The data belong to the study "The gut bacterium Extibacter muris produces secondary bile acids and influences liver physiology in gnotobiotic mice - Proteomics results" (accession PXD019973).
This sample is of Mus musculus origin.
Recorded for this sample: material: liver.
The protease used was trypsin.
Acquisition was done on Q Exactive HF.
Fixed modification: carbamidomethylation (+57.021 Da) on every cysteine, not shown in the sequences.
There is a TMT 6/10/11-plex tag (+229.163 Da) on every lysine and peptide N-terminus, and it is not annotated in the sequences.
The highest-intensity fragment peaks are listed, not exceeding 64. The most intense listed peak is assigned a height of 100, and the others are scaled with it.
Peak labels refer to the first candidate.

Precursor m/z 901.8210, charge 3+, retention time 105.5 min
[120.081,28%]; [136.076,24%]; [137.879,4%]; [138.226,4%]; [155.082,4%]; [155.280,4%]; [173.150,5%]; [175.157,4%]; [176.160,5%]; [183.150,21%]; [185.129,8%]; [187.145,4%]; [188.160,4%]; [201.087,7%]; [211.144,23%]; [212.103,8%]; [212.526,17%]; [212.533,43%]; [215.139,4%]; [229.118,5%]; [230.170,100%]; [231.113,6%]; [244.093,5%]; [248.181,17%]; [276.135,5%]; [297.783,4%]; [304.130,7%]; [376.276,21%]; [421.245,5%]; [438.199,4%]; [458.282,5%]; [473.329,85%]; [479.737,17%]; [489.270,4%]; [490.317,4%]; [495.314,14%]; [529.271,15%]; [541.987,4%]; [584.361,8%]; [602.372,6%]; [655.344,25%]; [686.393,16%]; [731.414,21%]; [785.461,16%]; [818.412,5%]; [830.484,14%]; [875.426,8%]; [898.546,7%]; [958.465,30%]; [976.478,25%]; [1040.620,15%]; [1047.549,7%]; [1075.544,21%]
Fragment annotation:
376.276,y1
473.329,y2
602.372,y3
731.414,y4
830.484,y5
1040.620,y7
495.314,b3
655.344,b4
818.412,b5
875.426,b6
976.478,b7
1075.544,b8
584.361,y3-H2O
958.465,b7-H2O
1047.549,a8
183.150,int(PL-CO)
185.129,int(LA)
201.087,int(AE)
211.144,int(PL)
229.118,int(VE)
276.135,int(FQ)
120.081,imm. F
136.076,imm. Y
230.170,whole tag
Assignment: PPACYGTVLAEFQPLVEEPK
Match probability: 99%
Mods: only the fixed ones; Molecular formula: C119[13C]8H197N25[15N]2O35S; Share of listed intensity explained: 68%; Bond coverage: 12 of 19; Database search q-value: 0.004; Observed mass: 2702.441 Da; Cleavage: one end was not made by the enzyme